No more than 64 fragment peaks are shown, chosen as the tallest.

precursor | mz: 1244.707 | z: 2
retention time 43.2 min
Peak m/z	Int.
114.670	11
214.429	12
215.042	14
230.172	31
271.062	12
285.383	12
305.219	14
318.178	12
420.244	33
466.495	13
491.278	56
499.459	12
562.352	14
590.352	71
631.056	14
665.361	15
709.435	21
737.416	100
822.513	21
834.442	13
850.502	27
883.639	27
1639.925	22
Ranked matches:
* [TMTpro]-DAVFIPAGWDNDK[TMTpro]K[TMTpro] (prob. 0.90)
Formula: C96[13C]21H181N21[15N]6O31; Bond coverage: 6 of 13; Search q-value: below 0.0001; Source protein: Cytoplasmic dynein 1 light intermediate chain 1 (Dync1li1, Q8R1Q8); Order not fixed by the main ion series: P6-D12
Peaks accounted for:
b1 420.244
b2 491.278
a3 562.352
b3 590.352
b4 737.416
a5 822.513
b5 850.502
y2 883.639

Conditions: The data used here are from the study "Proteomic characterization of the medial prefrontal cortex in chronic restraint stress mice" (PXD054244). The biological material was derived from Mus musculus. Sample conditions: material: medial prefrontal cortex. Digestion of the proteins employed trypsin. Instrument of acquisition: Orbitrap Fusion Lumos.